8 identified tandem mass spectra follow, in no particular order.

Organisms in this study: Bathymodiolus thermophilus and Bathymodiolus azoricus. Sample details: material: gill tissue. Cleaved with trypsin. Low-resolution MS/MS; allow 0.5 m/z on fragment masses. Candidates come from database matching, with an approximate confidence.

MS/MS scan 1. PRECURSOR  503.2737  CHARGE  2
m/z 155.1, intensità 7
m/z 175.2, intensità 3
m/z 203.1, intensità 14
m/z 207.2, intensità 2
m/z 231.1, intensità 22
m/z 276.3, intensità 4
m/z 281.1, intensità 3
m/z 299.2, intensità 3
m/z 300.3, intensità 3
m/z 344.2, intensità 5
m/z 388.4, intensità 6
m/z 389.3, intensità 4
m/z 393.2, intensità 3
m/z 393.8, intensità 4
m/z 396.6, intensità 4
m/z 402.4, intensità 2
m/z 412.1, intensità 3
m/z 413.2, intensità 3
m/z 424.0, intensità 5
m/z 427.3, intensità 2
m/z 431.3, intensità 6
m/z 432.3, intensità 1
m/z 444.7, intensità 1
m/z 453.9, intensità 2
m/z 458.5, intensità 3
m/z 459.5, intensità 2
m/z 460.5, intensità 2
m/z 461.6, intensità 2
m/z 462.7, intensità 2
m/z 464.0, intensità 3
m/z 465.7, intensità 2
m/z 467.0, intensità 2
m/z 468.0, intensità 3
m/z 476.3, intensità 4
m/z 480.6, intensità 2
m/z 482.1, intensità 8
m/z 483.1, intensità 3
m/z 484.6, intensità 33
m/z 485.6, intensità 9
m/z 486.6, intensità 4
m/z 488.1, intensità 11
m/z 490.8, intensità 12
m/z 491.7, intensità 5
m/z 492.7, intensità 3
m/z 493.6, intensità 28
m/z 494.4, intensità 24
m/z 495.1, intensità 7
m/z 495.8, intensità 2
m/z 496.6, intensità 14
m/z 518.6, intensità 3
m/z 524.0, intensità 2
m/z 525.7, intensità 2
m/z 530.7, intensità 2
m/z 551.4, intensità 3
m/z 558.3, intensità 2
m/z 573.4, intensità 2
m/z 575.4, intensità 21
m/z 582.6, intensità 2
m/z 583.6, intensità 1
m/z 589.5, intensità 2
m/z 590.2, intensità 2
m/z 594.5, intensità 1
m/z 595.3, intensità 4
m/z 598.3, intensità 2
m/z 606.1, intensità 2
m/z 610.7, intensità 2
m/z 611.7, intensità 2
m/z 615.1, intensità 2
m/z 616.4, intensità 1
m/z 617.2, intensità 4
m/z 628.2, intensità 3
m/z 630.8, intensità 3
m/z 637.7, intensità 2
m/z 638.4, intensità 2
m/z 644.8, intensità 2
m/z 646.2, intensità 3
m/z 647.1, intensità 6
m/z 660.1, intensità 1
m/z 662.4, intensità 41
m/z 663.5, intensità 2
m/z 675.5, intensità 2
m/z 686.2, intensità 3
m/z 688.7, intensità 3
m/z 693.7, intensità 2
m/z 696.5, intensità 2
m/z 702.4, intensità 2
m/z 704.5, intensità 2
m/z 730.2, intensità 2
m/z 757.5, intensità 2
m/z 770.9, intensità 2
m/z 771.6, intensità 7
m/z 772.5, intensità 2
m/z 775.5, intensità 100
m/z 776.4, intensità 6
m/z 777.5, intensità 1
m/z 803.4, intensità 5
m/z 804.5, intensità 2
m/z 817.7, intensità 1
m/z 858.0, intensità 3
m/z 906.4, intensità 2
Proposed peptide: VMLSGEITR
Confidence: secure, 99%
Modifications: none
Error: +0.4 ppm
Explained intensity: 42%
Stretches of unproven order: V1-M2
Marked peaks:
- y1, 175.2
- a2, 203.1
- b2, 231.1
- y2, 276.3
- b3, 344.2
- b4, 431.3
- b4 13C, 432.3
- b5, 488.1
- y5, 575.4
- b6, 617.2
- y6, 662.4
- y6 13C, 663.5
- y7, 775.5
- y7 13C, 776.4

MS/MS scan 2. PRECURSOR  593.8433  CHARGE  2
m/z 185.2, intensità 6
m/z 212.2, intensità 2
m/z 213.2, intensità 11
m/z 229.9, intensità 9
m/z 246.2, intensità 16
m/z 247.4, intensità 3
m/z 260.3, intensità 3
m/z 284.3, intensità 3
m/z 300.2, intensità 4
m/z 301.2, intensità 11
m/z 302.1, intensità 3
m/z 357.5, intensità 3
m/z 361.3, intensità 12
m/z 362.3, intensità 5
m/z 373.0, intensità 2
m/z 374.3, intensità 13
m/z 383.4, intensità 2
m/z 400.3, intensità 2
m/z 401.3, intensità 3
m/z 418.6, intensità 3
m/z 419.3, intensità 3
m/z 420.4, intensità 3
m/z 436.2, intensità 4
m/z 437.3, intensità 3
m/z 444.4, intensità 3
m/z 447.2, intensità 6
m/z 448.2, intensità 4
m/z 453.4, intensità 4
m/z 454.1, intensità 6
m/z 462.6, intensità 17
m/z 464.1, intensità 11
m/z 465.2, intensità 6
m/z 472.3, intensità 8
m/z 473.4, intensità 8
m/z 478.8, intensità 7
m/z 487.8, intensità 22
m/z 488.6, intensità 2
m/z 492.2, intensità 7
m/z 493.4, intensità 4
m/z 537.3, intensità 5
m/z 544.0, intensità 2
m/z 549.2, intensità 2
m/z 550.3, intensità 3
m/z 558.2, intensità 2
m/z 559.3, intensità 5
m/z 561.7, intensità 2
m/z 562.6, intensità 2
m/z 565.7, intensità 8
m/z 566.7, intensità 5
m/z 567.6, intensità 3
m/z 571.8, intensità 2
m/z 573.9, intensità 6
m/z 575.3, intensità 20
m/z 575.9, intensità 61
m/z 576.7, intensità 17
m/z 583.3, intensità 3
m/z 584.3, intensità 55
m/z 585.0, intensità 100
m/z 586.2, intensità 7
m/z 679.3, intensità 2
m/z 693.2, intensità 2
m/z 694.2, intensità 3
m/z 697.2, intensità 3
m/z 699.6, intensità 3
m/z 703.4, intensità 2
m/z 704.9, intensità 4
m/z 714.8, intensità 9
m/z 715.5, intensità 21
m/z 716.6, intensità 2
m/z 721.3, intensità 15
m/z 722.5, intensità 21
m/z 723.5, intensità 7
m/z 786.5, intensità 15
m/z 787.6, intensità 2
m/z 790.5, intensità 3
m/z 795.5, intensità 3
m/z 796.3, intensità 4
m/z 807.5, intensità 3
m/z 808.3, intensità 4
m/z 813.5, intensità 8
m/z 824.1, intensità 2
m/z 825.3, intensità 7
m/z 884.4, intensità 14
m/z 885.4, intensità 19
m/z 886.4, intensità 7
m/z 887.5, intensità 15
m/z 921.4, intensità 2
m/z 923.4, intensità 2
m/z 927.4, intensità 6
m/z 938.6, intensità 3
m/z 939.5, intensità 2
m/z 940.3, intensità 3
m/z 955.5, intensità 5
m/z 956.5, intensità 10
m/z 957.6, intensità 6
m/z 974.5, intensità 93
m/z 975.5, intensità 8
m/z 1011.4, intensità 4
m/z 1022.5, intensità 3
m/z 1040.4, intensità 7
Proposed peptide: IVSTANQVNLK
Confidence: secure, 99%
Modifications: none
Error: +0.3 ppm
Explained intensity: 41%
Stretches of unproven order: I1-V2, L10-K11
Marked peaks:
- a2, 185.2
- b2, 213.2
- y2, 260.3
- b3, 300.2
- y5^2, 301.2
- y3, 374.3
- b4, 401.3
- b5, 472.3
- y4, 473.4
- y9^2, 487.8
- precursor-H2O^2, 585.0
- y6, 715.5
- y6 13C, 716.6
- y7, 786.5
- y7 13C, 787.6
- b8-H2O, 795.5
- b8, 813.5
- y8, 887.5
- b9, 927.4
- y9-H2O, 956.5
- y9, 974.5
- y9 13C, 975.5

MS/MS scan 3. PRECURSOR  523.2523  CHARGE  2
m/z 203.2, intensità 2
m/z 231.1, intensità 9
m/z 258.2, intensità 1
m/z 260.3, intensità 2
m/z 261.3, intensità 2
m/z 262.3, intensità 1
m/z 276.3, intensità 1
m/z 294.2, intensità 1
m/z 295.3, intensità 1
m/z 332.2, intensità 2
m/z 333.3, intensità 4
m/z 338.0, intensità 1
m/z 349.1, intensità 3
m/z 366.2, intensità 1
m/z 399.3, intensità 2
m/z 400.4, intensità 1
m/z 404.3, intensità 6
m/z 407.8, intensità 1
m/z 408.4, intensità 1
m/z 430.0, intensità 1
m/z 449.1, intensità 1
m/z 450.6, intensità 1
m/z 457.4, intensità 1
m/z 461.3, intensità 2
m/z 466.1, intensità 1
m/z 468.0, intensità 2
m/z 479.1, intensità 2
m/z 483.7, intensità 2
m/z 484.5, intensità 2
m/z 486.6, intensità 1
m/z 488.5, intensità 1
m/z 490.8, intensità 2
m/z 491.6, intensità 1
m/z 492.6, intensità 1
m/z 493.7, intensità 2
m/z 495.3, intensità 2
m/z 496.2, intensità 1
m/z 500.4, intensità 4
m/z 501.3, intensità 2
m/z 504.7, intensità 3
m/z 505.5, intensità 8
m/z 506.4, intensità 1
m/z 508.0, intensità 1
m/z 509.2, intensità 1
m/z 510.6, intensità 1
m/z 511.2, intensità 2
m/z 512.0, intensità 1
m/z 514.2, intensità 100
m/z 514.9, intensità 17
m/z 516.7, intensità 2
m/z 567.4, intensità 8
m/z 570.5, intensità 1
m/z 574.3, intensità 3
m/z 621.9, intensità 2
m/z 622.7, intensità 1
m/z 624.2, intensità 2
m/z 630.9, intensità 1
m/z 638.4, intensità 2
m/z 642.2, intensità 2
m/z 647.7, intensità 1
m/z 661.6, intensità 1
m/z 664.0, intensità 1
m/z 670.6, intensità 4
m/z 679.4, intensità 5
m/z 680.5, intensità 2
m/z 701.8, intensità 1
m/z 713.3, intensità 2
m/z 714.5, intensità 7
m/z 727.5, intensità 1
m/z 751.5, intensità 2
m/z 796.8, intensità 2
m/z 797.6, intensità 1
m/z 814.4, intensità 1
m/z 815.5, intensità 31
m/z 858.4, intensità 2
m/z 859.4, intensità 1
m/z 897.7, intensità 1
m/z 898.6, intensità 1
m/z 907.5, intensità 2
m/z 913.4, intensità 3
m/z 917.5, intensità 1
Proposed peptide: TETFYATGR
Confidence: secure, 99%
Modifications: none
Error: +2.3 ppm
Explained intensity: 55%
Stretches of unproven order: T1-E2, T7-R9
Marked peaks:
- a2, 203.2
- b2, 231.1
- b3, 332.2
- y3, 333.3
- y4, 404.3
- b4-H2O, 461.3
- precursor-H2O^2, 514.2
- y5, 567.4
- y6, 714.5
- y7, 815.5

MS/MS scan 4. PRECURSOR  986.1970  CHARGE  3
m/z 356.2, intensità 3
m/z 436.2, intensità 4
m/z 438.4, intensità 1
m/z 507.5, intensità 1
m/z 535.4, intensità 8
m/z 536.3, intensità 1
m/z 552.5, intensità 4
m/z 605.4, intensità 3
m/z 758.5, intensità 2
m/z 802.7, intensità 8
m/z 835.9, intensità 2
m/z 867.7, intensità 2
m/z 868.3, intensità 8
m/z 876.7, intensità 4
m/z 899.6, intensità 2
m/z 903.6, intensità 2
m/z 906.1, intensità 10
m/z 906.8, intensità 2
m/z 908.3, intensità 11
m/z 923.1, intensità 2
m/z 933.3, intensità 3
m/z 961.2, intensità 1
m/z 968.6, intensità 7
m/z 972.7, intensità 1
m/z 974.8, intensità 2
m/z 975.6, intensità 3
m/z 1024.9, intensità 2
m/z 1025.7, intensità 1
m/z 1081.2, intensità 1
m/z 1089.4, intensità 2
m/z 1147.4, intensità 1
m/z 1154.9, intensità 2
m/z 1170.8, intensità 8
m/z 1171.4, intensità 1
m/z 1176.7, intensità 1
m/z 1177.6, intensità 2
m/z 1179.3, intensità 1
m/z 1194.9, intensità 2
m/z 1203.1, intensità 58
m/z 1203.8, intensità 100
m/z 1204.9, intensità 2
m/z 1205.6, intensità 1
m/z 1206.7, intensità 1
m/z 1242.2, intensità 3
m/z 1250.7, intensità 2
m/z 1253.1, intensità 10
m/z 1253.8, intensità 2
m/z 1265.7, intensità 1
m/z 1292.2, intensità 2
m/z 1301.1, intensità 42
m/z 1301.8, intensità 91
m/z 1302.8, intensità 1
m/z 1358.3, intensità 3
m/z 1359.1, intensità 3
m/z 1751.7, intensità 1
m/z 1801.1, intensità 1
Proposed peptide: LGANPVPMQIAIGAEEDFKGVVDLITMK
Confidence: probable, 90%
Modifications: none
Error: +8.2 ppm
Explained intensity: 38%
Stretches of unproven order: L1-A3, M8-I10, G13-K19, G20-D23, L24-K28
Marked peaks:
- b4, 356.2
- b5-NH3, 436.2
- b6-NH3, 535.4
- b6-NH3 13C, 536.3
- y5, 605.4
- y22^3, 802.7
- y16-H2O^2, 867.7
- y16^2, 876.7
- y25^3, 906.1
- y17^2, 933.3
- y18^2, 968.6
- y9, 975.6
- y21^2, 1154.9
- y22^2, 1203.1
- y23^2, 1253.1
- y24^2, 1301.1
- y25^2, 1358.3

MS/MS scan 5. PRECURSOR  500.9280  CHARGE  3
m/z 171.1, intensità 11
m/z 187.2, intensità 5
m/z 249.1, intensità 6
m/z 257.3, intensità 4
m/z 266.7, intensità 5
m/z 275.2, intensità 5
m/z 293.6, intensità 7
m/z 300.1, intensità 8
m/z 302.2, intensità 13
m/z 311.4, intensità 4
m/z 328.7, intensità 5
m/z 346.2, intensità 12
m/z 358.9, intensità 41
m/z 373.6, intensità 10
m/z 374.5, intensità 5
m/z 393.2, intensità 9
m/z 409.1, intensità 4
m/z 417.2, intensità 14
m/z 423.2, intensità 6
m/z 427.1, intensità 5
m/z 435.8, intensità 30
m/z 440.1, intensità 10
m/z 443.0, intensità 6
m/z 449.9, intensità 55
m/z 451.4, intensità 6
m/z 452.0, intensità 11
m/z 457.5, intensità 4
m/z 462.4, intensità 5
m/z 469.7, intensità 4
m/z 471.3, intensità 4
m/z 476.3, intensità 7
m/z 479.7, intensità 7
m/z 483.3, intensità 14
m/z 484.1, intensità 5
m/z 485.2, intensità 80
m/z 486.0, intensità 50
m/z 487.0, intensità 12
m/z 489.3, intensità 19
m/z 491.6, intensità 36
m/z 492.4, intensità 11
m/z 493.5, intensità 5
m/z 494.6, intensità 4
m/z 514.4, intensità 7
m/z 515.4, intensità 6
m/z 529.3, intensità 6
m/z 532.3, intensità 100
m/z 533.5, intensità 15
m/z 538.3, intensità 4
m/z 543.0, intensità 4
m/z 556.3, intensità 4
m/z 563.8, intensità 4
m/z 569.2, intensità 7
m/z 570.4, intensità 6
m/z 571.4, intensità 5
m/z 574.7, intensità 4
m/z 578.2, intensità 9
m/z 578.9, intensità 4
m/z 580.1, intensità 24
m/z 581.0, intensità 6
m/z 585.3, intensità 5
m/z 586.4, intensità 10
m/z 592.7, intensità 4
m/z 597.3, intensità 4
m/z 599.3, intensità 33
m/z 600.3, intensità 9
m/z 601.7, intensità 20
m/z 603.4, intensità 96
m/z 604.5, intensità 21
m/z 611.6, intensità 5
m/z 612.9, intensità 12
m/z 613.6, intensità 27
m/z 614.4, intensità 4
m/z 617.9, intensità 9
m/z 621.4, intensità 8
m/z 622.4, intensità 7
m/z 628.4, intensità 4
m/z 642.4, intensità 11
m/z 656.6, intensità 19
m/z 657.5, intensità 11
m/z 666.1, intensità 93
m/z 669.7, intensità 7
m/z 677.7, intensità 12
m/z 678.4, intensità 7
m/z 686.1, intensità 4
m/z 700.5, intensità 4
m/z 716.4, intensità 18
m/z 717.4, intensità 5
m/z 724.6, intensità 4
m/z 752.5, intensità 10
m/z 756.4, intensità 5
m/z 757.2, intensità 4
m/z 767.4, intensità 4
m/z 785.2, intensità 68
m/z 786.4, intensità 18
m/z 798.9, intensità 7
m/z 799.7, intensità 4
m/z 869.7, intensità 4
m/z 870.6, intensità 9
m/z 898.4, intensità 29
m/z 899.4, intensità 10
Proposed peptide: AVEWLGELADAAQK
Confidence: secure, 99%
Modifications: none
Error: +0.1 ppm
Explained intensity: 58%
Stretches of unproven order: A1-V2, W4-L5, G6-E7
Marked peaks:
- b2, 171.1
- y2, 275.2
- b3, 300.1
- y6^2, 302.2
- y3, 346.2
- y7^2, 358.9
- b7^2, 393.2
- y4, 417.2
- b8^2, 449.9
- y9^2, 452.0
- b9^2, 485.2
- y5, 532.3
- y5 13C, 533.5
- b11^2, 578.2
- y6-NH3, 586.4
- b5, 599.3
- b5 13C, 600.3
- y11^2, 601.7
- y6, 603.4
- y6 13C, 604.5
- y12^2, 666.1
- b13^2, 677.7
- y7, 716.4
- y7 13C, 717.4
- b7, 785.2
- b7 13C, 786.4
- b8, 898.4
- b8 13C, 899.4

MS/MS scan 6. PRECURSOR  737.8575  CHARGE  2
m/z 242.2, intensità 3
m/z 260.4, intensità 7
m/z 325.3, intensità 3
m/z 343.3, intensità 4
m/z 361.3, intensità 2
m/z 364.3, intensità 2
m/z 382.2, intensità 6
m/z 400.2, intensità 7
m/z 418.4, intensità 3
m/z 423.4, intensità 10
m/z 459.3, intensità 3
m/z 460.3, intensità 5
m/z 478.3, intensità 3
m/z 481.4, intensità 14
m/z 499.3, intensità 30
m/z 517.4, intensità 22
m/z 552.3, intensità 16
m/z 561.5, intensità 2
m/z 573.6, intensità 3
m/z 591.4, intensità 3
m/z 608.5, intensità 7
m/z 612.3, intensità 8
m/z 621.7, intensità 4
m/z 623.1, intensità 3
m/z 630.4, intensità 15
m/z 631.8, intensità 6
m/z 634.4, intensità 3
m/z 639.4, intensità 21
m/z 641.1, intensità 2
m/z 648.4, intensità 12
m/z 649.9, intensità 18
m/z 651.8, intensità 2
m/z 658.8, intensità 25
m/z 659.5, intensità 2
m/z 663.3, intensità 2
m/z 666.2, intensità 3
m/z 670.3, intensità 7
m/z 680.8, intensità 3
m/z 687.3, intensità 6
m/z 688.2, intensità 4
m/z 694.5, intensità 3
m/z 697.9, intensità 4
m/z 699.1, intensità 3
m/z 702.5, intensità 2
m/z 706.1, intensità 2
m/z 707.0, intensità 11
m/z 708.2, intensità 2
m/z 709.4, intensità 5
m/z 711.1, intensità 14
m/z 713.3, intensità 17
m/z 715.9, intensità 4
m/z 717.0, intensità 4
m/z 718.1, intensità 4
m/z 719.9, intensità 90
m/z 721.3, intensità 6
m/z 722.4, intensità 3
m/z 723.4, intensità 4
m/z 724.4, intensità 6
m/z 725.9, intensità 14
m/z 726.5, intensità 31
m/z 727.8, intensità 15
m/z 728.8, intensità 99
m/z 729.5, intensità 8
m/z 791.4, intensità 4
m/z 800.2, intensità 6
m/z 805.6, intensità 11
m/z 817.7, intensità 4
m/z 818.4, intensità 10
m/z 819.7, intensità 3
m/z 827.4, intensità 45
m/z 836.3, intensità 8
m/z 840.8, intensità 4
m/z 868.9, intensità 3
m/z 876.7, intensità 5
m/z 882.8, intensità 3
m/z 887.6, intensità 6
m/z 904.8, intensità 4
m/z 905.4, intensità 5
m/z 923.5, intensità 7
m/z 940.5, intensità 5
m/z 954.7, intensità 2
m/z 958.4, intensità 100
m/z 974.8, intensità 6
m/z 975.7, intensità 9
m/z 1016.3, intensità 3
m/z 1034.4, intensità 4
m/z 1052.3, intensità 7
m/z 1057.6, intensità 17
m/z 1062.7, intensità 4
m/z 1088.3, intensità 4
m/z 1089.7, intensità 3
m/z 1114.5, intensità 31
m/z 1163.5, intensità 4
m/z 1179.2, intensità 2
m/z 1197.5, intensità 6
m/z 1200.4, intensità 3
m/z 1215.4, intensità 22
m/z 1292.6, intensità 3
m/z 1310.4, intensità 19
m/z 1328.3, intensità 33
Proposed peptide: SATTGVMTSSEYIK
Confidence: secure, 99%
Modifications: none
Error: -1.1 ppm
Explained intensity: 57%
Stretches of unproven order: S1-A2, Y12-I13
Marked peaks:
- b4-H2O, 343.3
- b4, 361.3
- b5-H2O, 400.2
- y3, 423.4
- b6-H2O, 499.3
- b6, 517.4
- y4, 552.3
- b7-H2O, 630.4
- y5, 639.4
- b7, 648.4
- y12-H2O^2, 649.9
- y12^2, 658.8
- y6-NH3, 709.4
- y6, 726.5
- precursor-H2O^2, 728.8
- b9-H2O, 818.4
- y7, 827.4
- b9, 836.3
- b10-H2O, 905.4
- b10, 923.5
- y8-H2O, 940.5
- y8, 958.4
- b11-H2O, 1034.4
- y9, 1057.6
- y10, 1114.5
- b12 or y11, 1215.4
- b13, 1328.3

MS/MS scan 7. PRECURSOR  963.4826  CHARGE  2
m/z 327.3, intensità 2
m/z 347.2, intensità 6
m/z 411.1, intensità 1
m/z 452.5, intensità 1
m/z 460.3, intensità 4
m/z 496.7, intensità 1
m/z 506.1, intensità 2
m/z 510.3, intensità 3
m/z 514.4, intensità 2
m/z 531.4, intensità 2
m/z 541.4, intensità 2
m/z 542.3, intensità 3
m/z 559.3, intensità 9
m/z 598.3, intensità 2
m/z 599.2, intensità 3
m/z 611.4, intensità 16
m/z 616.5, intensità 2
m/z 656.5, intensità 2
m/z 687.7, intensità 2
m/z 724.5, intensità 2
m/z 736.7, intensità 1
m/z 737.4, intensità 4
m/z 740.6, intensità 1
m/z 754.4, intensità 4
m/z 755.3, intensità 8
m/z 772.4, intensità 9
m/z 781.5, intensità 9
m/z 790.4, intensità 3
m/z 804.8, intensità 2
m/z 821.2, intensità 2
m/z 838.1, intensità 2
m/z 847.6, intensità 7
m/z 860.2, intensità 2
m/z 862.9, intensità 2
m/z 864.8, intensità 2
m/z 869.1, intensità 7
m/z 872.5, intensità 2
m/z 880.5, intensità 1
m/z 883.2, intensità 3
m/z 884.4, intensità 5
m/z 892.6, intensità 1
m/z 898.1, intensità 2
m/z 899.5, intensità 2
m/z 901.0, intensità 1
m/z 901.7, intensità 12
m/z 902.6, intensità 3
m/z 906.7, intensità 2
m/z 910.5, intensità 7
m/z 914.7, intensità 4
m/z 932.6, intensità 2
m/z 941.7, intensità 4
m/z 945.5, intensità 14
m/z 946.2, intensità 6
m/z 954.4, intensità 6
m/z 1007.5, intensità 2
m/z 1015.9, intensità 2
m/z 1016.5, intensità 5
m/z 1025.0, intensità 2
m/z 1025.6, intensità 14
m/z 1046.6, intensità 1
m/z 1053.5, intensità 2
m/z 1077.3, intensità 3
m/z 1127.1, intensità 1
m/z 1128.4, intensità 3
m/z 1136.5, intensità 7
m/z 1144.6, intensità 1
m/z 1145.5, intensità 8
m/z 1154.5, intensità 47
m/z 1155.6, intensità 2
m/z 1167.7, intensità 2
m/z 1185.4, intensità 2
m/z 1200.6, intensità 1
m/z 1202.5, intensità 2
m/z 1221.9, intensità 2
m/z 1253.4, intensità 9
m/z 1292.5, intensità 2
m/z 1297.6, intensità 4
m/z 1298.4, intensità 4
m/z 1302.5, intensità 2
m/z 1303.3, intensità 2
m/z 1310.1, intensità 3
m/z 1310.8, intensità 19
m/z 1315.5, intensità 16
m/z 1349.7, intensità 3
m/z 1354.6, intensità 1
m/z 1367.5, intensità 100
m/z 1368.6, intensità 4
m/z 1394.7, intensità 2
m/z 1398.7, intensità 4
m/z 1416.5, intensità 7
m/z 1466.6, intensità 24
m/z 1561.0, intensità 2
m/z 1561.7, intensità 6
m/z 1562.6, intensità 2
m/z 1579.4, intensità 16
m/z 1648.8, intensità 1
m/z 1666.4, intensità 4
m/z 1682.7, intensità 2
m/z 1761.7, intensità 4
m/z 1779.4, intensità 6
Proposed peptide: MTNLVGGVEDEGITYSIK
Confidence: secure, 99%
Modifications: none
Error: +2.8 ppm
Explained intensity: 70%
Stretches of unproven order: M1-T2, N3-L4, G12-I13, Y15-K18
Marked peaks:
- b4, 460.3
- y4, 510.3
- a5, 531.4
- b5-NH3, 542.3
- b5, 559.3
- b6-NH3, 599.2
- y5, 611.4
- b8-H2O, 754.4
- b8-NH3, 755.3
- b8, 772.4
- y7, 781.5
- y16^2, 847.6
- b9-NH3, 884.4
- b9, 901.7
- b9 13C, 902.6
- y8, 910.5
- precursor-H2O^2, 954.4
- b10, 1016.5
- y9, 1025.6
- b11-NH3, 1128.4
- y10-H2O, 1136.5
- b11, 1145.5
- y10, 1154.5
- y10 13C, 1155.6
- y11, 1253.4
- y12-H2O, 1292.5
- b13-H2O, 1297.6
- b13-H2O 13C, 1298.4
- y12, 1310.8
- b13, 1315.5
- y13-H2O, 1349.7
- y13, 1367.5
- y13 13C, 1368.6
- b14-H2O, 1398.7
- b14, 1416.5
- y14, 1466.6
- b17-H2O, 1761.7

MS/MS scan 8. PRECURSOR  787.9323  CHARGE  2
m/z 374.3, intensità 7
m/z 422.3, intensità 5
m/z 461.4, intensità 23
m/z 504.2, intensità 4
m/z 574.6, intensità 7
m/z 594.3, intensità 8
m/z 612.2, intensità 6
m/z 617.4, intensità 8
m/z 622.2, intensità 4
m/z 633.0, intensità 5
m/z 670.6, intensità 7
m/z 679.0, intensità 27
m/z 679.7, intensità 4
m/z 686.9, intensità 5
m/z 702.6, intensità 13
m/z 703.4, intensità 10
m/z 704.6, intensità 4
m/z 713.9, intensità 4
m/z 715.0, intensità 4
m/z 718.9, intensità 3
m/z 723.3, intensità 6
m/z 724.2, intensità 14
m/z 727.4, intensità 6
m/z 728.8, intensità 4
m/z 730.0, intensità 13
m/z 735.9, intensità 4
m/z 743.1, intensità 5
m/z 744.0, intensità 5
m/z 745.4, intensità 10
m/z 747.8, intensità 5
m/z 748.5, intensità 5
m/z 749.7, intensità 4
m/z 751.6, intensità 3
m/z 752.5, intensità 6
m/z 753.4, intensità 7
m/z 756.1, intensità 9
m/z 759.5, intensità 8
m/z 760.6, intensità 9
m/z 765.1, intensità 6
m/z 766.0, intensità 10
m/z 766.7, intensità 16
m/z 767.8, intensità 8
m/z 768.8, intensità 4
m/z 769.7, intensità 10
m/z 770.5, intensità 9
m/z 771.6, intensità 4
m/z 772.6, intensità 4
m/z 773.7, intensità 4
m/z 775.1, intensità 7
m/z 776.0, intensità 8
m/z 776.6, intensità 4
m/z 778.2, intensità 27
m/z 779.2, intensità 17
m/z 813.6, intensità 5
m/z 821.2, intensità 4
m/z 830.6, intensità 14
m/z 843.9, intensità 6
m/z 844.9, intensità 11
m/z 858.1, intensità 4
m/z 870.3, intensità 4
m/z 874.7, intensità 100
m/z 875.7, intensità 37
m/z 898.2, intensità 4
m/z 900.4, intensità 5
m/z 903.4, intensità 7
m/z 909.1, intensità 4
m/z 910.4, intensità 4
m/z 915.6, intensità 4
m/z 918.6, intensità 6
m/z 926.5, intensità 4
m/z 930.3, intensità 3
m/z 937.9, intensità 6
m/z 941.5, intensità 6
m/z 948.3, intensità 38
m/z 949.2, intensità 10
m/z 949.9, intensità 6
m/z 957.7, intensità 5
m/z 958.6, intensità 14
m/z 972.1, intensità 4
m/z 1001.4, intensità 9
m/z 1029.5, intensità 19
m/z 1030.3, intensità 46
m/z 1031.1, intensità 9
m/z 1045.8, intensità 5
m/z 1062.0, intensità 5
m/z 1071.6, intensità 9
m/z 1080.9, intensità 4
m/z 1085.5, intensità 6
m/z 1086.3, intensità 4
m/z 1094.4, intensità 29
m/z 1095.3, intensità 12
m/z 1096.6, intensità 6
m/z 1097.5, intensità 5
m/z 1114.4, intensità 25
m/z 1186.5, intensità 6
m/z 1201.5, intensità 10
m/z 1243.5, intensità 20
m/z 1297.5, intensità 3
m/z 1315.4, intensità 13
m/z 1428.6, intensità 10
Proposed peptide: AFIGDLQQQLSNLK
Confidence: secure, 99%
Modifications: none
Error: +2.3 ppm
Explained intensity: 24%
Stretches of unproven order: A1-F2, G4-D5
Marked peaks:
- y3, 374.3
- y4, 461.4
- b5, 504.2
- y5, 574.6
- b6, 617.4
- y12^2, 679.0
- y6, 702.6
- b7-H2O, 727.4
- b7, 745.4
- y7, 830.6
- y8-NH3, 941.5
- y8, 958.6
- b9, 1001.4
- y9, 1071.6
- b10-H2O, 1096.6
- b10, 1114.4
- b11, 1201.5
- y11, 1243.5
- b12, 1315.4
- b13, 1428.6